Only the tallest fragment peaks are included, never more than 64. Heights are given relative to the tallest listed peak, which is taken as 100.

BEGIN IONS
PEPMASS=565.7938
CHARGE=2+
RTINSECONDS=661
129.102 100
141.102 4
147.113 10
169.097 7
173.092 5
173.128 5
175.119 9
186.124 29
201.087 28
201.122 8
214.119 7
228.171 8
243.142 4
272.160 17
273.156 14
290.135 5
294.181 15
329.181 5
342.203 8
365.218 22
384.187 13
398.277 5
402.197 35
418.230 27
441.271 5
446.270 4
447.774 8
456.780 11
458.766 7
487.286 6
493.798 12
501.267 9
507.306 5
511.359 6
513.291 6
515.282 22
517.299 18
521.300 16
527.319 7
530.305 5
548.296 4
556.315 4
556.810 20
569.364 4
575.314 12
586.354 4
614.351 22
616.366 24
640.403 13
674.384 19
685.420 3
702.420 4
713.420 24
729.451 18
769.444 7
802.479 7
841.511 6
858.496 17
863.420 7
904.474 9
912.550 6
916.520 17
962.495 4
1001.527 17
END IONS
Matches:
- PAVSAADSSAVR: 30%
- LRDDNALEGK: 5%
Another sequence also explains some of the peaks.
Neutral mass: 1129.573 Da
Annotation under the best match:
a(2) 141.10
b(2) 169.10
y(1) 175.12
y(9) 863.42
y(10) 962.50

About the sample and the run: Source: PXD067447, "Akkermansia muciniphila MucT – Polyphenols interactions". Organism(s): Akkermansia muciniphila ATCC BAA-835. Digest: trypsin. Mass spectrometer Orbitrap Exploris 480, fragmentation HCD.